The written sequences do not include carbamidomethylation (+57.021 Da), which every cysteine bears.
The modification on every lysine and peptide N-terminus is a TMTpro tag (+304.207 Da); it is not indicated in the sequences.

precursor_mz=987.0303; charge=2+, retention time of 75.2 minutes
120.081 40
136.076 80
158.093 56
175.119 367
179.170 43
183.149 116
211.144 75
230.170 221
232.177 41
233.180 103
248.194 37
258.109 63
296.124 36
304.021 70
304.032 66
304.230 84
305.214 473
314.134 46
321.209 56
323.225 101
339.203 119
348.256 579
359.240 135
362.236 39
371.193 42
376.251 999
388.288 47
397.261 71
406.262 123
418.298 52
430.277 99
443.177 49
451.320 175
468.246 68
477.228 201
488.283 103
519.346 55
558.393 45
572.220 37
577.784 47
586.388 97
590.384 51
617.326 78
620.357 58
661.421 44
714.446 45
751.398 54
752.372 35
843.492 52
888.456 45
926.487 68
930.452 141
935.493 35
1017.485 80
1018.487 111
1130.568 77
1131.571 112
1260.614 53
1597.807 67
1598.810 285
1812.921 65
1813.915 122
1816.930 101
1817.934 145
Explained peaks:
175.12,y1
359.24,y3
488.28,y4
617.33,y5
930.45,y8
1017.49,y9
1130.57,y10
1597.81,y14
376.25,b1
586.39,b3
714.45,b4
843.49,b5
158.09,y1-NH3
348.26,a1
558.39,a3
183.15,int(PL-CO)
211.14,int(PL)
258.11,int(QE)
296.12,int(PSE-H2O)
314.13,int(PSE)
339.20,int(PLQ)
371.19,int(LQE)
443.18,int(PSEE)
468.25,int(PLQE)
572.22,int(PSEEE)
305.21,cleaved tag
Peptide: APLQELSPSEEEALR [99%]
Monoisotopic mass: 1972.0438 Da
Bonds covered: 10 of 14
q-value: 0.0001
Measured neutral mass: 1972.046 Da
Residues the ladder does not order: P2-L3, P8-E10, A13-L14

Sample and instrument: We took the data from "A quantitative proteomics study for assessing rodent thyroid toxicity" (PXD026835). The sample originates from Rattus norvegicus. Sample conditions: strain: Wistar (RjHan:WI), male; material: liver; fraction: 2. Cleaved with trypsin. Run on Q Exactive HF, fragmented with HCD.